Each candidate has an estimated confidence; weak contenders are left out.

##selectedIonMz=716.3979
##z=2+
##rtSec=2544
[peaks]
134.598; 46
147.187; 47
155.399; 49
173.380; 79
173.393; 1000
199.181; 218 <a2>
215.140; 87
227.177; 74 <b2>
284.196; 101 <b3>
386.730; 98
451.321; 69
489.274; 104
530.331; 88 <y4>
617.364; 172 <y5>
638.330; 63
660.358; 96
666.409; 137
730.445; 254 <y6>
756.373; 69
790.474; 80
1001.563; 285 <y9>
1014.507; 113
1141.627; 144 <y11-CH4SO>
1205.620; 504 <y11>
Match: ILGM[+15.9949]GDVLSLIER [firm]
PTMs: oxidation on M4 | Elemental formula: C62H110N16O20S | Calculated mass: 1430.7803 Da | Matched intensity: 46% | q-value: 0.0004 | Taxon: Ferrimicrobium acidiphilum

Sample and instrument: Material from Ferrimicrobium acidiphilum DSM 19497 was analysed. Experimental condition: run type: fraction series; strain: DSM 19497; material: cells; fraction: basic reverse phase fraction 04. Digest: trypsin. These are HCD spectra acquired on Orbitrap Fusion.